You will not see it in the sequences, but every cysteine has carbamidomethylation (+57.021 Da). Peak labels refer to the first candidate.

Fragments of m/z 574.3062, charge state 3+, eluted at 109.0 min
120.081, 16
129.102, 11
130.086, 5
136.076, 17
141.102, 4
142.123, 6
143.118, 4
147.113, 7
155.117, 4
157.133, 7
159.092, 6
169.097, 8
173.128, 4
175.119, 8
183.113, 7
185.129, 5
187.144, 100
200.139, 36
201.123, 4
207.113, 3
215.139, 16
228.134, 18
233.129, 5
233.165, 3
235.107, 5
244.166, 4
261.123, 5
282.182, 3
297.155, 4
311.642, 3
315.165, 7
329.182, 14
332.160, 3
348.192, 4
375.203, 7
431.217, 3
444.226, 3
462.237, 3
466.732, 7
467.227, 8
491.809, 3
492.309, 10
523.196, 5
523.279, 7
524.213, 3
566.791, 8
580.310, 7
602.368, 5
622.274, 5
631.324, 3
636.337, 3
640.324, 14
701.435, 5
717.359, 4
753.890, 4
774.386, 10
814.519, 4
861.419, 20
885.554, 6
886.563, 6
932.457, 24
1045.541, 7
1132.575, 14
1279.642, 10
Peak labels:
| m/z | ion |
|---|---|
| 175.119 | y1+ |
| 467.227 | y3+ |
| 580.310 | y4+ |
| 774.386 | y6+ |
| 861.419 | y7+ |
| 431.217 | y7++ |
| 932.457 | y8+ |
| 466.732 | y8++ |
| 1045.541 | y9+ |
| 523.279 | y9++ |
| 1132.575 | y10+ |
| 566.791 | y10++ |
| 1279.642 | y11+ |
| 640.324 | y11++ |
| 753.890 | y13++ |
| 215.139 | b2+ |
| 329.182 | b3+ |
| 631.324 | y11-H2O++ |
| 187.144 | a2+ |
| 157.133 | int(LA-CO) |
| 173.128 | int(SL-CO) |
| 183.113 | int(SL-H2O) |
| 185.129 | int(LA) |
| 200.139 | int(IN-CO) |
| 201.123 | int(SL) |
| 207.113 | int(FS-CO) |
| 228.134 | int(IN) |
| 235.107 | int(FS) |
| 348.192 | int(IFS) |
| 375.203 | int(NIF) |
| 462.237 | int(NIFS) |
| 120.081 | imm(F) |
| 136.076 | imm(Y) |
Rank 1: TINIFSLASGHLYER [0.99]
Mods: none
Mass error: +1.4 ppm
Protein: Glucosyltransferase 24 catalytic domain-containing protein (NEMVEDRAFT_v1g135928, A7SWY1)
Residues: 15-29
Protein's organism: Nematostella vectensis
Neutral mass: 1719.897 Da
Order not fixed by the main ion series: T1-I2, G10-H11, Y13-E14

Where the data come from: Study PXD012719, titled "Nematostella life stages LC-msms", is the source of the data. The biological source of the sample is Nematostella vectensis. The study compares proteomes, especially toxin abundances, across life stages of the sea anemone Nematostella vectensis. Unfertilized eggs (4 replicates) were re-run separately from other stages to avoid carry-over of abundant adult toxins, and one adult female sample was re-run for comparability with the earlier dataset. The peptides come from proteins digested with trypsin. Fragmentation: HCD; instrument: Q Exactive.